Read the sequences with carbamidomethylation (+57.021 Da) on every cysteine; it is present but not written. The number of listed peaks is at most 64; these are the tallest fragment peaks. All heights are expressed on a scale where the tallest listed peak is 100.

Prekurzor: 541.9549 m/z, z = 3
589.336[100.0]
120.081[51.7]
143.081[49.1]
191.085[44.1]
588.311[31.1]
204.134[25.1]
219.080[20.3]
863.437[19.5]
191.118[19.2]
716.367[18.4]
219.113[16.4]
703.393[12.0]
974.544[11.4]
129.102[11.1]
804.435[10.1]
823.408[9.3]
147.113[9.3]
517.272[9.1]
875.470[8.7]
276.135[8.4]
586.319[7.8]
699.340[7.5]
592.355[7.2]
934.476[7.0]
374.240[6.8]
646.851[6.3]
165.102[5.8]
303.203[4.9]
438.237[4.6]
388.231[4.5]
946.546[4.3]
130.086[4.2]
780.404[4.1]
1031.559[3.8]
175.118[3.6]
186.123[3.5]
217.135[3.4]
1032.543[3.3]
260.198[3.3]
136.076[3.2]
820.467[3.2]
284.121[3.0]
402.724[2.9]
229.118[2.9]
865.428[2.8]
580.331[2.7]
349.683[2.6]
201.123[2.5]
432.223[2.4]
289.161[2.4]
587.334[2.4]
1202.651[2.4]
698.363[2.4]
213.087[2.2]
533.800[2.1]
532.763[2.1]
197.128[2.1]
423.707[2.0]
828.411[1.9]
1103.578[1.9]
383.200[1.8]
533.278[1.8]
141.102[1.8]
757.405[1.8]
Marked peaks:
y1-H2O: 129.102
y1-NH3: 130.086
y1: 147.113
y2-H2O: 186.123
a2: 191.085
y2: 204.134
b2: 219.080
int. PDA: 284.121
y3: 303.203
y4: 374.240
y12-H2O++: 580.331
y6: 586.319
y12++: 589.336
int. PPRAAV: 592.355
y13++: 646.851
y14++: 703.393
Proposed sequence: SMIDPPRAAVPDAVGK 0.99
Error: -1.3 ppm
Share of listed intensity explained: 42%
Bond coverage: 8 of 15
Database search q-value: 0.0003
Specificity: one end was not made by the enzyme

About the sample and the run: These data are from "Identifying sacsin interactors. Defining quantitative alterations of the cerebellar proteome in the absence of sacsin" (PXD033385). Species listed for the study: Homo sapiens and Mus musculus. Mouse cerebellum lysed in 8 M urea, in-solution trypsin digestion, label-free nLC-ESI-MS/MS on Orbitrap Exploris 480; sacsin immunoprecipitation eluates from differentiated SH-SY5Y cells analysed on Q Exactive HF. Conditions of this sample: strain: C57BL/6; material: cerebellum; genotype: Sacs knockout; extract: whole tissue lysate (8 M urea); method: Orbitrap Exploris 480. Enzyme: trypsin. Note that fragmentation was by HCD.